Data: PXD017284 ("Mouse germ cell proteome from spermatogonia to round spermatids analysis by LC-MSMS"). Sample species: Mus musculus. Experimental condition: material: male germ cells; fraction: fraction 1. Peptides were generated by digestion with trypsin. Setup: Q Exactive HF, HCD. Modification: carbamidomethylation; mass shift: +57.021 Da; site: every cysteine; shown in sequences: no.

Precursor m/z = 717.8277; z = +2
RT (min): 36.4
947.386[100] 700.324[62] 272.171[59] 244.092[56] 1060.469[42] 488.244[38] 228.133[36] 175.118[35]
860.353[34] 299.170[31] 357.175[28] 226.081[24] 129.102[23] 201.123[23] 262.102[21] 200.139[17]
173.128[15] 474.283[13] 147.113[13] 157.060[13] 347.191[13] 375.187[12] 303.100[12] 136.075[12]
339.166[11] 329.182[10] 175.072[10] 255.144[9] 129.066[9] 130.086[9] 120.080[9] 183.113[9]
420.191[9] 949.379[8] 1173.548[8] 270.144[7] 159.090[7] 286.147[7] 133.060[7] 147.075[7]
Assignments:
ion	m/z
y1	175.12
y2	272.17
y4	488.24
y6	700.32
y7	860.35
y8	947.39
y9	1060.47
y10	1173.55
b2	175.07
b3	262.10
b4	375.19
y2-NH3	255.14
b2-H2O	157.06
b3-H2O	244.09
b4-H2O	357.18
a2	147.08
a4	347.19
int(SL-CO)	173.13
int(SL-H2O)	183.11
int(SL)	201.12
Leading candidate: SSSLLSCPDSEPR
Confidence: confident
Next best: none close
Molecular formula: C57H95N17O24S; Monoisotopic mass: 1433.6457 Da; Error: -3.4 ppm; Matched intensity: 68%; Backbone bonds with an ion: 9 of 12; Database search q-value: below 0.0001; Protein match: DDB1- and CUL4-associated factor 6 (Dcaf6, Q9DC22); Precursor neutral mass: 1433.641 Da; Residues the ladder does not order: P8-D9, S10-E11